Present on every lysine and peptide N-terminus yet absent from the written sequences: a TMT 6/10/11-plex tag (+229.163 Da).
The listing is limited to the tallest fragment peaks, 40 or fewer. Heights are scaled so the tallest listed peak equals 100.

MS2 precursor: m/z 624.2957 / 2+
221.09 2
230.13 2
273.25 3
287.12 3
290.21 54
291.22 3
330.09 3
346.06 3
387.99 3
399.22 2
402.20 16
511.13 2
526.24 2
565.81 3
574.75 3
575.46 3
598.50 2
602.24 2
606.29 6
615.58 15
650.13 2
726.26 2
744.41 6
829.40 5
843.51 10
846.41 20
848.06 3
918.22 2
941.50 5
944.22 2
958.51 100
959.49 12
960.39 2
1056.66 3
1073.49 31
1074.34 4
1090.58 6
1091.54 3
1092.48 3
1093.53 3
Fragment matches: 290.21 (y2) | 846.41 (y7) | 287.12 (b1) | 402.20 (b2) | 744.41 (b5) | 843.51 (b6) | 958.51 (b7) | 1073.49 (b8) | 273.25 (y2-NH3) | 829.40 (y7-NH3) | 941.50 (b7-NH3) | 615.58 (precursor-H2O++) | 959.49 (b7 13C) | 1074.34 (b8 13C)
Peptide call: GDNNNVDDR
Match confidence: almost certain, 99%
Backbone bonds with an ion: 6 of 8
Protein match: Signal peptidase complex catalytic subunit SEC11 (twr, Q3YMT4)
Location: 121-129
Observed mass: 1246.577 Da
Residues the ladder does not order: none

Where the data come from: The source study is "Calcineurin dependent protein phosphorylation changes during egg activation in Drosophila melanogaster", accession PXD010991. The sample originates from Drosophila melanogaster. The study examines how the calcium-activated phosphatase calcineurin regulates protein phosphorylation and abundance during egg stimulation in Drosophila. Mature oocytes and activated unfertilized eggs from control females and from females with germline calcineurin perturbation (CanB2 knockdown or constitutively active CnA) were compared by TMT10plex-labelled global proteomics and TiO2-enriched phosphoproteomics. Sample conditions: material: mature oocytes and activated unfertilized eggs (mixed in TMT set); extract: global proteome (high-pH reversed-phase fractions combined); mixed conditions: control and calcineurin-perturbed germline, oocyte and activated egg. The sample was digested using trypsin. The mass spectrometer used for acquisition was Orbitrap Fusion. MS2 resolution: low (0.5 m/z tolerance).